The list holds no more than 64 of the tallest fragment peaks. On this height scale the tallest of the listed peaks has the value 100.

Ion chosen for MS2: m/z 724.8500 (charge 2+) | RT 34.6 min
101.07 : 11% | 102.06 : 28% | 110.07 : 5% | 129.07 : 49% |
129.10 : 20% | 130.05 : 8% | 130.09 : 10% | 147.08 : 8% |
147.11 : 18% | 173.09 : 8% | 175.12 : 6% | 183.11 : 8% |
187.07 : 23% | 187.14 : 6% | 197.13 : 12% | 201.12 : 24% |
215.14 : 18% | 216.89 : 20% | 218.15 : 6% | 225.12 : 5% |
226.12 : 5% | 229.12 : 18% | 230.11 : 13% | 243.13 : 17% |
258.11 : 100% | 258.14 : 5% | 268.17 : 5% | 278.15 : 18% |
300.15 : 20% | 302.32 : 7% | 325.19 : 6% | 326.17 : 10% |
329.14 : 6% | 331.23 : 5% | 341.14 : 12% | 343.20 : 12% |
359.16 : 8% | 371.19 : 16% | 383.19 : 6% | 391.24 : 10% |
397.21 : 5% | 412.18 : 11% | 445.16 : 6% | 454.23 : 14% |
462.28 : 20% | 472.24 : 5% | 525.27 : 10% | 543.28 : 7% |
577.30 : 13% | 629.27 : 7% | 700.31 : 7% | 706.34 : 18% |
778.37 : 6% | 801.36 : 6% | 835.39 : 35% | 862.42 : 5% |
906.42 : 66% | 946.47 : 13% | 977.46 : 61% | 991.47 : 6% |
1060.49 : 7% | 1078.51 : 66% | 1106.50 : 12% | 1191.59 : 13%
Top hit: AGELTAAEEDALMK
How sure: 99%
Mods: none
Formula: C60H101N15O24S
Calculated mass: 1447.6865 Da
Share of listed intensity explained: 74%
Observed mass: 1447.685 Da
Order not shown by the fragments: A1-G2
Assigned peaks: y1 at 147.11, y2 at 278.15, y3 at 391.24, y4 at 462.28, y5 at 577.30, y6 at 706.34, y7 at 835.39, y8 at 906.42, y9 at 977.46, y10 at 1078.51, y11 at 1191.59, b2 at 129.07, b3 at 258.11, b4 at 371.19, b5 at 472.24, b6 at 543.28, y1-H2O at 129.10, y1-NH3 at 130.09, y10-H2O at 1060.49, b5-H2O at 454.23, b6-H2O at 525.27, a2 at 101.07, a3 at 230.11, a4 at 343.20, internal TA at 173.09, internal GE at 187.07, internal LT-CO at 187.14, internal LT-H2O at 197.13, internal LT at 215.14, internal EL-H2O at 225.12, internal EL at 243.13, internal GEL at 300.15, internal AEED at 445.16, immonium E at 102.06

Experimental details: The origin of the sample is Giardia duodenalis assemblage B. Sample details: strain: WBC6; material: trophozoites; genotype: wild type (untransfected); medium: modified TYI-S-33. Proteolysis was carried out with trypsin. Fragment spectra were generated by HCD and measured on Q Exactive HF.